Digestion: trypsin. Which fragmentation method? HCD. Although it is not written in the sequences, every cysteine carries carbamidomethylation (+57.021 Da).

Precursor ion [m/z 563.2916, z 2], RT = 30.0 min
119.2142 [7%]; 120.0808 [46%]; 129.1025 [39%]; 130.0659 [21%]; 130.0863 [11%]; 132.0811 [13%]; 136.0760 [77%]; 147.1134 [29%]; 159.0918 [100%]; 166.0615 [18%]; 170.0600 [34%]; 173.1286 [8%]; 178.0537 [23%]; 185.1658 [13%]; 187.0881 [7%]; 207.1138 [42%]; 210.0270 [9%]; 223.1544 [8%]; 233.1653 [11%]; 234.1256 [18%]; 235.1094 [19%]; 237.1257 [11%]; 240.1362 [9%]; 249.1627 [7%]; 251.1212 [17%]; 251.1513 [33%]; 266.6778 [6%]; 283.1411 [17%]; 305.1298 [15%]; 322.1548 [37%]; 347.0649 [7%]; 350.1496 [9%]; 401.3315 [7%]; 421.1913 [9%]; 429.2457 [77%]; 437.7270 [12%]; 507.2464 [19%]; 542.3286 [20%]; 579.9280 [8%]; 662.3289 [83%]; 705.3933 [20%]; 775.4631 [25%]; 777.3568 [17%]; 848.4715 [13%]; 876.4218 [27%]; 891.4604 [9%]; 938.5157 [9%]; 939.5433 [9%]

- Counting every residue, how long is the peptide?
  Peptide length = 9 residues.

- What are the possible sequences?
  YAWYIPNAK (secure, 99%)

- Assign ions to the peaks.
  y1-18 (129.10), y1-17 (130.09), immonium Y (136.08), y1 (147.11), immonium W (159.09), a2 (207.11), b2 (235.11), PNA internal (283.14), b3 (421.19), y4 (429.25), y7-17^2+ (437.73), y5 (542.33), y6 (705.39), y7 (891.46)

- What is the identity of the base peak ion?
  The signal at m/z 159.0918 corresponds to immonium W, namely the immonium ion of tryptophan.

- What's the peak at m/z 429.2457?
  The peak at m/z 429.2457 belongs to y4, i.e. the last 4 residues (PNAK), charge 1+.

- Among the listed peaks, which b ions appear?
  b2 and b3.

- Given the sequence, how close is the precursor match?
  Calc. m/z 563.2900, error +2.8 ppm.